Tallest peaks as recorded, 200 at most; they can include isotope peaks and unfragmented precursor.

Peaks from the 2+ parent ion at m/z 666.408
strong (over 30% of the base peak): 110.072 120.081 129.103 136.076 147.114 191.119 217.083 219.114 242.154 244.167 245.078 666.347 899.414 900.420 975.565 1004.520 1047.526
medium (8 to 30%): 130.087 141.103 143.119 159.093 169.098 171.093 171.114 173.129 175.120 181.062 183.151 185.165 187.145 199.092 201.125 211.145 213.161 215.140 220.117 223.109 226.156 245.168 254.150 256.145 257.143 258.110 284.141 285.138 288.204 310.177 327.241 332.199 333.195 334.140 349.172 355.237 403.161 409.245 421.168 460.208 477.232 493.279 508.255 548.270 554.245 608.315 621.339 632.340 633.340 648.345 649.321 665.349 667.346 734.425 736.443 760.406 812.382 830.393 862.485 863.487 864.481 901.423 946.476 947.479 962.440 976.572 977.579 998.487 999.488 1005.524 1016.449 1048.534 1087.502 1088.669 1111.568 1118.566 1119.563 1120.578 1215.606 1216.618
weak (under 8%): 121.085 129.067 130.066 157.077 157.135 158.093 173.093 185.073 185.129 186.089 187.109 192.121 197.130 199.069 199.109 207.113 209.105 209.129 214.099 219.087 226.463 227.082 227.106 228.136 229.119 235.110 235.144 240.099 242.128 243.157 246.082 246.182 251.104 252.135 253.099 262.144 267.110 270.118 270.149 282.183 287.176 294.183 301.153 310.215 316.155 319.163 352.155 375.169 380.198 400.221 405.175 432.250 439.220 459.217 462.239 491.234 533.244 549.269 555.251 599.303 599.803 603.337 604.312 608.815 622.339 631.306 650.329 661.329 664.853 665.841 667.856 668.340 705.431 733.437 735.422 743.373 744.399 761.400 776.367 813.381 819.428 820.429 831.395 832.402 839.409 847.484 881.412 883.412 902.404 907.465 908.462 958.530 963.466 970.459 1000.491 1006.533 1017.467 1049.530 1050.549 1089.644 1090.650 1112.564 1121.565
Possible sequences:
1. LGALLQHELIPK (confidence 99%)
Modified residues: none
Elemental formula: C62H106N16O16
Monoisotopic mass: 1330.7973 Da
Intensity explained: 20%
Bond coverage: 9 of 11
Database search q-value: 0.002
Order taken from the database: L1-G2, L5-Q6
Identified fragments:
y1	147.114
y2	244.167
y6	736.443
b2	171.114
b3	242.154
b4	355.237
b7	733.437
b8	862.485
b9	975.565
b10	1088.669
y1-H2O	129.103
y1-NH3	130.087
y2-H2O	226.156
y7-NH3	847.484
b9-NH3	958.530
a2	143.119
a4	327.241
Imm-H	110.072
b3 M+1	243.157
y2 M+1	245.168
b8 M+1	863.487
b9 M+1	976.572
b9 M+2	977.579
Probable second peptide in the scan: FALVSYTAQSDK [z=2] - b2 219.114, b3 332.199, y3 349.172, y4 477.232, y5 548.270, y6 649.321, y7 812.382, y8 899.414, y9 998.487, y10 1111.568

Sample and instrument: The protease here was trypsin. The technique used to fragment the peptides was HCD.